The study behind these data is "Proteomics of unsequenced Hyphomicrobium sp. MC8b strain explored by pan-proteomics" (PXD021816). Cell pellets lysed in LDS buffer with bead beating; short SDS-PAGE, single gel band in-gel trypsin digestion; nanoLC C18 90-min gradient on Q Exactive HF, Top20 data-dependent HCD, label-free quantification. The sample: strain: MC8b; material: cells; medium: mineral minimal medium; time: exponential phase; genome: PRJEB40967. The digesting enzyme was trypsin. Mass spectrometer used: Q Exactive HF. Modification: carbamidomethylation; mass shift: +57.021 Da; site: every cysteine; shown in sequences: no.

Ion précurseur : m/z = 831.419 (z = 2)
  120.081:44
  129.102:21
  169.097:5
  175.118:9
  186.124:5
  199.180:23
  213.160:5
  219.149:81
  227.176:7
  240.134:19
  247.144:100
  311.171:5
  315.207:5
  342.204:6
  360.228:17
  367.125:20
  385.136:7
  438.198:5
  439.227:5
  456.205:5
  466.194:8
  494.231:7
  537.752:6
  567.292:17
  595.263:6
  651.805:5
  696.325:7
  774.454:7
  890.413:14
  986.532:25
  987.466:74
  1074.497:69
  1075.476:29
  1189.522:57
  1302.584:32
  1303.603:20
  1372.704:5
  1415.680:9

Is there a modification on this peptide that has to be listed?
Negative.

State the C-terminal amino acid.
R (arginine).

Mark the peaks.
y1 175.118, y3 439.227, y4 567.292, y5 696.325, y7 890.413, y8 987.466, y8++ 494.231, y9 1074.497, y9++ 537.752, y10 1189.522, y10++ 595.263, y11 1302.584, y11++ 651.805, y12 1415.680, b2 247.144, b3 360.228, a2 219.149, internal-II-CO 199.180, internal-VI 213.160, internal-II 227.176, internal-IID 342.204, Imm-F 120.081

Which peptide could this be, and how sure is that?
#1 FVIIDSPGHEQYTR (confident)